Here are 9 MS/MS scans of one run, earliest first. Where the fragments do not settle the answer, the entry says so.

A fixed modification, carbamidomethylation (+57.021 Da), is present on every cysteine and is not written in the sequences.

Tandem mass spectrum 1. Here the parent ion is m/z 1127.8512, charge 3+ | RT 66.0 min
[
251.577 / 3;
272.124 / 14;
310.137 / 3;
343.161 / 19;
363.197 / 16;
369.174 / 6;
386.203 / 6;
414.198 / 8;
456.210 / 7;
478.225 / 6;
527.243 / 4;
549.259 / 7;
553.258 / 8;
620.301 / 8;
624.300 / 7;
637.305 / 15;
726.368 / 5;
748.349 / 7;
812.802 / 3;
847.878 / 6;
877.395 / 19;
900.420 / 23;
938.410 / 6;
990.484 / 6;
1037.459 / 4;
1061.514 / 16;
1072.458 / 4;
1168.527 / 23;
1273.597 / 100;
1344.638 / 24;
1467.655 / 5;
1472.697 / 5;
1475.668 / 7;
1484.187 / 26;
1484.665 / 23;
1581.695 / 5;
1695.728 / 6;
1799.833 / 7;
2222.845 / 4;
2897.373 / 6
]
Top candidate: AAEAAPPTQEAQGETEPTEQAPDALEQAADTSR picked at isotope +1 (90%)
Calculated monoisotopic mass: 3379.5288 Da
Share of listed intensity explained: 78%
Protein's organism: Homo sapiens
Residues whose order the peaks leave open: A1-E3, P6-E16, P17-E19, P22-D23, T31-R33
Peak annotations:
- b3, 272.124
- b4, 343.161
- y3, 363.197
- internal EAAP, 369.174
- a5, 386.203
- b5, 414.198
- internal PTQE, 456.210
- y4, 478.225
- internal PTQEA, 527.243
- y5, 549.259
- internal PPTQE, 553.258
- y6, 620.301
- internal PPTQEA, 624.300
- y12^2+, 637.305
- y7, 748.349
- y8, 877.395
- y17^2+, 900.420
- y9, 990.484
- y10, 1061.514
- y12, 1273.597
- y13, 1344.638
- y14, 1472.697
- y28-NH3^2+, 1475.668
- y28^2+, 1484.187
- b16, 1581.695
- y17, 1799.833

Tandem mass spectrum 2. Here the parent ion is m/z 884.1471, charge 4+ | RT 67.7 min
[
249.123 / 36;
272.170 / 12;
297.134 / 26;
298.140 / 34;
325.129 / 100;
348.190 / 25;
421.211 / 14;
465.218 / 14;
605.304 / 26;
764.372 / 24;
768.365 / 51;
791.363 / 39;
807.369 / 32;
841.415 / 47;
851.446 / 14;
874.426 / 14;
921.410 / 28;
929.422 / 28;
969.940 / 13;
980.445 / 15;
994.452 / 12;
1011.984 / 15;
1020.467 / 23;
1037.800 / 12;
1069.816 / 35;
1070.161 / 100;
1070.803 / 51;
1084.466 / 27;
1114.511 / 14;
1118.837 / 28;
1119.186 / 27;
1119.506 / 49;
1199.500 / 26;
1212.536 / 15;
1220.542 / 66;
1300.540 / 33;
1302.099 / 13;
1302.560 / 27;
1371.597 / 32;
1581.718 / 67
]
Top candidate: [Acetyl]-HFPEAGIHYPDSTTGDGKPLATDYNGNCSLEK (90%)
Calculated monoisotopic mass: 3532.5841 Da
Share of listed intensity explained: 44%
Protein's organism: Homo sapiens
Residues whose order the peaks leave open: P3-E4, A5-H8, P10-D11, G15-K18, P19-L20, G26-K32
Peak annotations:
- internal PEA, 298.140
- b12^3+, 465.218
- internal PEAGIH, 605.304
- y14^2+, 791.363
- y7, 807.369
- y8, 921.410
- y18^2+, 969.940
- y28^3+, 994.452
- y19^2+, 1020.467
- y30^3+, 1069.816
- y9, 1084.466
- y21^2+, 1114.511
- y31^3+, 1118.837
- y10, 1199.500
- y23^2+, 1220.542
- y11, 1300.540
- y24^2+, 1302.099
- y12, 1371.597
- y14, 1581.718

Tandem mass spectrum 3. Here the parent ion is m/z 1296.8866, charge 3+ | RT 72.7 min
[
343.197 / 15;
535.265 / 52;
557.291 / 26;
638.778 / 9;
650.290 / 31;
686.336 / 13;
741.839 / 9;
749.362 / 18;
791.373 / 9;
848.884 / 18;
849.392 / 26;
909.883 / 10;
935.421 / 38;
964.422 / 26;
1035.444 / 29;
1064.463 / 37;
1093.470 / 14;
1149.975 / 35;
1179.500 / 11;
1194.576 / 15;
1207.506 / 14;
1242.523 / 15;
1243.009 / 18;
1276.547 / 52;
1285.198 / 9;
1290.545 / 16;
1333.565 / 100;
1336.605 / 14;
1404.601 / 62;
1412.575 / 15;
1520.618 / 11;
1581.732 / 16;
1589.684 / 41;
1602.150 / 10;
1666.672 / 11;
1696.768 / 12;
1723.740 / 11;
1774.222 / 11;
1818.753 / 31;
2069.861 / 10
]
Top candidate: KVDVDEYDENKFVDEEDGGDGQAGPDEGEVDSCLR picked at isotope +1 (90%)
Calculated monoisotopic mass: 3886.6235 Da
Share of listed intensity explained: 88%
Protein's organism: Homo sapiens
Residues whose order the peaks leave open: K1-D3, V4-D5, K11-F12, E15-D17, G18-D20, G21-Q22, G28-E29, S32-R35
Peak annotations:
- b3, 343.197
- y4, 535.265
- b5, 557.291
- y11^2+, 638.778
- y5, 650.290
- b6, 686.336
- b12^2+, 741.839
- y6, 749.362
- b13^2+, 791.373
- b14^2+, 848.884
- b7, 849.392
- y18^2+, 909.883
- y8, 935.421
- b8, 964.422
- b17^2+, 1035.444
- y9, 1064.463
- b9, 1093.470
- b20^2+, 1149.975
- y10, 1179.500
- b10, 1207.506
- b22^2+, 1242.523
- y11, 1276.547
- precursor-H2O^3+, 1290.545
- y12, 1333.565
- y13, 1404.601
- b26^2+, 1412.575
- b13, 1581.732
- y15, 1589.684
- b14, 1696.768
- y18, 1818.753
- b17, 2069.861

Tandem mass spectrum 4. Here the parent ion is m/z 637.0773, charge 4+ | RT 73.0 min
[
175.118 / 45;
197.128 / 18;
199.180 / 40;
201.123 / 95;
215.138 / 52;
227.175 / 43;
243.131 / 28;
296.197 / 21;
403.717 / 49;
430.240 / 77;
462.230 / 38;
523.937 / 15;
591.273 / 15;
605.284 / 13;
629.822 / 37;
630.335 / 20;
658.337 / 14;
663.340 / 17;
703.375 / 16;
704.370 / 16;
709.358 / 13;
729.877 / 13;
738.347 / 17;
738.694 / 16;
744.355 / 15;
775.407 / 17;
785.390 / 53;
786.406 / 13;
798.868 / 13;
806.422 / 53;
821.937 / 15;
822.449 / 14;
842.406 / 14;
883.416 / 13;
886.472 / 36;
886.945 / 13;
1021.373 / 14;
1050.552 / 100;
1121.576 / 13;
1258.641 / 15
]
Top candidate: ISIENSEEALTVHAPFPAAHPASR picked at isotope +1 (90%)
Calculated monoisotopic mass: 2543.2769 Da
Share of listed intensity explained: 61%
Protein's organism: Homo sapiens
Residues whose order the peaks leave open: I1-S2, E4-N5, S6-E7, A9-L10, T11-V12, P15-F16, P17-H20, P21-S23
Peak annotations:
- y1, 175.118
- internal LT-H2O, 197.128
- b2, 201.123
- internal LT, 215.138
- internal IE, 243.131
- b3-H2O, 296.197
- y8^2+, 403.717
- y4, 430.240
- y12^2+, 629.822
- y19^3+, 663.340
- y14^2+, 729.877
- y21^3+, 744.355
- y8, 806.422
- y16^2+, 821.937
- y17^2+, 886.472
- y10, 1050.552
- y11, 1121.576
- y12, 1258.641

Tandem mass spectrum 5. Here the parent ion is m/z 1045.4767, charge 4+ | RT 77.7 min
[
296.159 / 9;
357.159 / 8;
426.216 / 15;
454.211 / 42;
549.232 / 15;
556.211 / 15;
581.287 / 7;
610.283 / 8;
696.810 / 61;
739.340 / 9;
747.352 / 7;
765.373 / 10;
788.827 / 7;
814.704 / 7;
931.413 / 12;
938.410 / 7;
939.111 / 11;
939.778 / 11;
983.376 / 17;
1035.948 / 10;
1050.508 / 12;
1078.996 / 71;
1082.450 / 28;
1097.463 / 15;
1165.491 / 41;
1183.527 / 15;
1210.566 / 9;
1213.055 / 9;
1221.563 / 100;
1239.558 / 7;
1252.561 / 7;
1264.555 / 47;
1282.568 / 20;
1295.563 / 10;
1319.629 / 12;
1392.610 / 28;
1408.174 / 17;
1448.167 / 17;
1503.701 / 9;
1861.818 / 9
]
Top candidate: [Acetyl]-HYTNPSQDVTVPCPVPSTPPTPSPSTPPTPSPSCCHPR (60%) or anything else (40%)
Peak annotations:
- internal TPP, 296.159
- internal VPC, 357.159
- internal VPCP, 454.211
- y9^2+, 549.232
- y12^2+, 696.810
- y23^3+, 814.704
- y17^2+, 931.413
- y8-NH3, 983.376
- y20^2+, 1078.996
- y9, 1097.463
- y23-NH3^2+, 1213.055
- y23^2+, 1221.563
- y11, 1295.563
- y25^2+, 1319.629
- y12, 1392.610
- y27^2+, 1448.167
- y17, 1861.818

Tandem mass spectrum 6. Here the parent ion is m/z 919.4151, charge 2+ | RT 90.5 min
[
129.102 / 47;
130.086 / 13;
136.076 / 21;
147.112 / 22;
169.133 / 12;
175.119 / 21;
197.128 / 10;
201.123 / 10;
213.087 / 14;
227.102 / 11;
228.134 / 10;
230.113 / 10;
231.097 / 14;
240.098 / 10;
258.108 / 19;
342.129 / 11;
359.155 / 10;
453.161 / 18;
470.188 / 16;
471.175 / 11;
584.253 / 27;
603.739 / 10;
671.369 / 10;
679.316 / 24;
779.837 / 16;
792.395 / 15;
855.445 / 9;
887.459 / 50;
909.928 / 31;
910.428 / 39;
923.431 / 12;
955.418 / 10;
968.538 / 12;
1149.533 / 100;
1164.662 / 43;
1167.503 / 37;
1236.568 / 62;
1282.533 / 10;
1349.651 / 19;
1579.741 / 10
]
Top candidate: QETELSPEMISSGSWR picked at isotope +1 (90%)
Calculated monoisotopic mass: 1835.8360 Da
Share of listed intensity explained: 50%
Protein's organism: Homo sapiens
Residues whose order the peaks leave open: Q1-E2, P7-E8, S11-W15
Peak annotations:
- y1, 175.119
- internal LS, 201.123
- internal ET-H2O, 213.087
- internal PE, 227.102
- a2, 230.113
- internal ET, 231.097
- b2-H2O, 240.098
- b2, 258.108
- b3-NH3, 342.129
- b3, 359.155
- b4-H2O, 470.188
- b4-NH3, 471.175
- b5-NH3, 584.253
- y6, 679.316
- y7, 792.395
- y8, 923.431
- y10, 1149.533
- y11, 1236.568
- y12, 1349.651
- y14, 1579.741

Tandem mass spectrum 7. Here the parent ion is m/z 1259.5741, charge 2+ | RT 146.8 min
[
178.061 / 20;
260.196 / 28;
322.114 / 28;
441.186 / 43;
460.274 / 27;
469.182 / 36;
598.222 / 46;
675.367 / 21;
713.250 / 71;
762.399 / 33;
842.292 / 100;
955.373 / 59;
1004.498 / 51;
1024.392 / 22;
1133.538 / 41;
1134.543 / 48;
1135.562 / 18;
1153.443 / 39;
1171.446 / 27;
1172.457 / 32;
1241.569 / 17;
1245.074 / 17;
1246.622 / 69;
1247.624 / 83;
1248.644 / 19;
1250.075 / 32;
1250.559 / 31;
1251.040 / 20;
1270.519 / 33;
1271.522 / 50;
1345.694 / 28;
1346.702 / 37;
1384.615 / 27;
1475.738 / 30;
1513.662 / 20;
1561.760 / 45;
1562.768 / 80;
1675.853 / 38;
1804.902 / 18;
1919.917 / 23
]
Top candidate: [Acetyl]-HSGFEDELSEVLENQSSQAELK (90%)
Calculated monoisotopic mass: 2517.1507 Da
Share of listed intensity explained: 41%
Protein's organism: Homo sapiens
Residues whose order the peaks leave open: H1-L8, S9-E10, N14-Q15, S17-Q18, A19-E20, L21-K22
Peak annotations:
- y2, 260.196
- y4, 460.274
- y6, 675.367
- y7, 762.399
- y9, 1004.498
- y10, 1133.538
- y10 13C, 1134.543
- y11, 1246.622
- y11 13C, 1247.624
- precursor-H2O^2+, 1250.559
- y12, 1345.694
- y12 13C, 1346.702
- y14, 1561.760
- y14 13C, 1562.768

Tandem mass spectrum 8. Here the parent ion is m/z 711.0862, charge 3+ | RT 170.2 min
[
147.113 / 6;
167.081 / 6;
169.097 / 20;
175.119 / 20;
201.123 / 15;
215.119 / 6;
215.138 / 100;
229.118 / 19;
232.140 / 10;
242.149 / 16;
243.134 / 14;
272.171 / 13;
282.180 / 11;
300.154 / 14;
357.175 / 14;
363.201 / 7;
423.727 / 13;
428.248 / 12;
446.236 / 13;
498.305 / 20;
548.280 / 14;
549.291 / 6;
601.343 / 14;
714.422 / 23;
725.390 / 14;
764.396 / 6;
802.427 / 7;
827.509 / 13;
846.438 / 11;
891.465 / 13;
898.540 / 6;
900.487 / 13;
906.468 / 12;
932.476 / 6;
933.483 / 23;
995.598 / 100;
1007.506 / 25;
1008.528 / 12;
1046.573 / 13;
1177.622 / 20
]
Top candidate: QIIQQNPSLLPALLQQIGR picked at isotope +1 (90%)
Calculated monoisotopic mass: 2129.2321 Da
Share of listed intensity explained: 37%
Protein's organism: Homo sapiens
Residues whose order the peaks leave open: Q1-I2, I3-N6, P7-L10, Q15-I17
Peak annotations:
- y1, 175.119
- y2, 232.140
- b2, 242.149
- internal LPA, 282.180
- y9^2+, 498.305
- y5, 601.343
- y6, 714.422
- b6, 725.390
- y7, 827.509
- b8-H2O, 891.465
- y8, 898.540
- y9, 995.598

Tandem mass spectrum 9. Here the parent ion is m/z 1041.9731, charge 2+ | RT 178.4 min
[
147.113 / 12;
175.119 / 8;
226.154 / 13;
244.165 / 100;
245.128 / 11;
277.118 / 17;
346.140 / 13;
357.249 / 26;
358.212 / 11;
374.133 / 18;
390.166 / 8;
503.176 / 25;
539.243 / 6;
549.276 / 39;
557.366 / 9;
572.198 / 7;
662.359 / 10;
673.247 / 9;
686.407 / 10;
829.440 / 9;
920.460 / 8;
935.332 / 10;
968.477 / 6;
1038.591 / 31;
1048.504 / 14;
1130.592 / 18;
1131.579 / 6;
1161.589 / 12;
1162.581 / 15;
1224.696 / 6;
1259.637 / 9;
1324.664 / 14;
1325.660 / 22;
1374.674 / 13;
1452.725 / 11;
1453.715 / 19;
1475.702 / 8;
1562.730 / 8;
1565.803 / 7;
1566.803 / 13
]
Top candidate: QDFESTDESEDIESLIPK picked at isotope +1 (90%)
Calculated monoisotopic mass: 2080.9324 Da
Share of listed intensity explained: 48%
Protein's organism: Homo sapiens
Residues whose order the peaks leave open: Q1-E4, S9-I12, S14-L15
Peak annotations:
- y1, 147.113
- y2-H2O, 226.154
- y2, 244.165
- internal FE, 277.118
- y3, 357.249
- b3-NH3, 374.133
- b4-NH3, 503.176
- y5, 557.366
- y6, 686.407
- b8-NH3, 935.332
- y10, 1130.592
- y11, 1259.637
- y12, 1374.674
- y13, 1475.702
- y14, 1562.730

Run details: The sample was taken from Homo sapiens. Protein cleavage by trypsin. Dissociation method: HCD.